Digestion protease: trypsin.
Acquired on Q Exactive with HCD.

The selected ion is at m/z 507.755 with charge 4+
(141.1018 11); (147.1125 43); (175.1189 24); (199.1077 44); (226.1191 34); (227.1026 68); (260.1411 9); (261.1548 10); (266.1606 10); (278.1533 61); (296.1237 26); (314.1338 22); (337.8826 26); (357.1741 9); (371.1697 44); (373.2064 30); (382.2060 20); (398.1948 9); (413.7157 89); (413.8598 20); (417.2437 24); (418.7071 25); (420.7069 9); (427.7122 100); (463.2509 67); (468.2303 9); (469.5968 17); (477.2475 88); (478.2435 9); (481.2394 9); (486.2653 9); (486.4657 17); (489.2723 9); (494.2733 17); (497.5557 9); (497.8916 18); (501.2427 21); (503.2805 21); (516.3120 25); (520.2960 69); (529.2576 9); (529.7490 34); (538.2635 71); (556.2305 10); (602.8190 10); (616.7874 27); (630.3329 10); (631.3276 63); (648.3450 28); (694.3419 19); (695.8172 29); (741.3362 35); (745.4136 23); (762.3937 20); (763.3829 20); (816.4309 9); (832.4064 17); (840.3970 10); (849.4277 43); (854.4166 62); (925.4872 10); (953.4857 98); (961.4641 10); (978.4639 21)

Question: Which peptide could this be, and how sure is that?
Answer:
- HKEVSC(+57.02)LVPESNQK(+114.04)MK - 99%

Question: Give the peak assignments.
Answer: y1 at 147.11, y2 at 278.15, y3 at 520.30, y4 at 648.35, y5 at 762.39, y6 at 849.43, y7 at 978.46, y8^2+ at 538.26, b2 at 266.16, b4 at 494.27, b6 at 741.34, b6^2+ at 371.17, b7 at 854.42, b7^2+ at 427.71, b8 at 953.49, b8^2+ at 477.25, y2-H2O at 260.14, y4-NH3 at 631.33, y6-NH3 at 832.41, y8-H2O^2+ at 529.26, y8-NH3^2+ at 529.75, b7-H2O^2+ at 418.71, a8 at 925.49, internal PE-CO at 199.11, internal PE at 227.10, internal PES-H2O at 296.12, internal PES at 314.13

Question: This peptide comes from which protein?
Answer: S-adenosylmethionine-dependent nucleotide dehydratase RSAD2 (Rsad2, Q8CBB9), residues 284 to 299.